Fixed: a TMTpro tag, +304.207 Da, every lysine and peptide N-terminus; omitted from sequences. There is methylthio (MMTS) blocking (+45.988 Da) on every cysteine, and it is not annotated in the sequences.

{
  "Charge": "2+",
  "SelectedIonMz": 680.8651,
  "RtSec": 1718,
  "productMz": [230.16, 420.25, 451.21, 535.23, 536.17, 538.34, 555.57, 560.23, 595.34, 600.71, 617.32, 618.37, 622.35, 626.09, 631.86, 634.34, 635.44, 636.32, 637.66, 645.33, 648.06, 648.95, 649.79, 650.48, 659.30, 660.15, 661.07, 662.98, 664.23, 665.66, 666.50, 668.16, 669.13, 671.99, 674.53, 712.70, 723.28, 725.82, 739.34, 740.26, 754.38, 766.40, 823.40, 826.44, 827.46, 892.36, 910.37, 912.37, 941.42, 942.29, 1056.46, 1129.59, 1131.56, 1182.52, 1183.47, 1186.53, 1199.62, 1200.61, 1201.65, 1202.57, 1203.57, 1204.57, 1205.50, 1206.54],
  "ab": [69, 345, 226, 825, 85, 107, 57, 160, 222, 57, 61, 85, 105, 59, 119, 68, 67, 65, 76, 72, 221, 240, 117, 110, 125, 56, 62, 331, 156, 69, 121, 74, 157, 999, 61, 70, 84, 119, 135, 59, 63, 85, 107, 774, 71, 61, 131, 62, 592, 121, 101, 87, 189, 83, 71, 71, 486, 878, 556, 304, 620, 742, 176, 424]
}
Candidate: DDSGSGSK [0.99]
Formula: C43[13C]14H95N11[15N]4O22; Theoretical neutral mass: 1359.7127 Da; Intensity explained: 38%; Cleavages seen: 6 of 7; From protein: Microtubule-actin cross-linking factor 1, isoforms 6/7 (MACF1, O94854); Protein's organism: Homo sapiens; Order not shown by the fragments: G4-S5
Fragment matches:
b(1) 420.25
y(1) 451.21
b(2) 535.23
b(2) 13C 536.17
y(2) 538.34
y(3) 595.34
b(3) 622.35
parent-H2O^2 671.99
y(5) 739.34
y(5) 13C 740.26
b(5) 766.40
b(6) 823.40
y(6) 826.44
y(6) 13C 827.46
b(7)-H2O 892.36
b(7) 910.37
y(7) 941.42
y(7) 13C 942.29

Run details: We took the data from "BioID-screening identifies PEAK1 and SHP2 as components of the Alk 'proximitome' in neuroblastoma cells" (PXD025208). The origin of the sample is Homo sapiens. The study used BioID proximity labelling to identify proteins near the receptor tyrosine kinase ALK in neuroblastoma cells. Cells expressing inducible ALK-BirA* fusions were stimulated with ALKAL ligands with or without the ALK inhibitor lorlatinib. Biotinylated proteins were pulled down and quantified by TMT multiplexing. Conditions of this sample: strain: neuroblastoma cell line expressing inducible ALK-BirA*; material: cells; extract: streptavidin pull-down of biotinylated proteins. enzyme=trypsin. Spectra were acquired by CID fragmentation; the instrument was Orbitrap Fusion Lumos. Low-resolution MS/MS; allow 0.5 m/z on fragment masses.